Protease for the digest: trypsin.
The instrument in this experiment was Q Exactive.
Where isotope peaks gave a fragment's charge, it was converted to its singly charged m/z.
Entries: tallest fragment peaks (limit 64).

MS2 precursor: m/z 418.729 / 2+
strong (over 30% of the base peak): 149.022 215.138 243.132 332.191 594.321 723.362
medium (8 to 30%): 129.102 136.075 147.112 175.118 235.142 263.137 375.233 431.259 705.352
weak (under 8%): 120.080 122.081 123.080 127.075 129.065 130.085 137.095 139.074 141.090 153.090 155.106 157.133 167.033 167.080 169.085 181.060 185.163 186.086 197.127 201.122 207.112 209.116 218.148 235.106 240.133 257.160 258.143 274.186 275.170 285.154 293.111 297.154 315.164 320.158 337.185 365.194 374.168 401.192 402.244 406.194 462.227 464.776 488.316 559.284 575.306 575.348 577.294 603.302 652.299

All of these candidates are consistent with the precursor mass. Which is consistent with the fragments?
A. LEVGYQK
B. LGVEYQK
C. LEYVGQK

Candidate C, LEYVGQK.

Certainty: 99%
Peak assignments: 147.112 (y1); 275.170 (y2); 332.191 (y3); 431.259 (y4); 594.321 (y5); 723.362 (y6); 243.132 (b2); 406.194 (b3); 129.102 (y1-18); 130.085 (y1-17); 257.160 (y2-18); 258.143 (y2-17); 315.164 (y3-17); 577.294 (y5-17); 705.352 (y6-18); 215.138 (a2); 186.086 (internal GQ); 235.142 (internal YV-28); 263.137 (internal YV); 285.154 (internal VGQ); 293.111 (internal EY); 320.158 (internal YVG); 136.075 (imm(Y))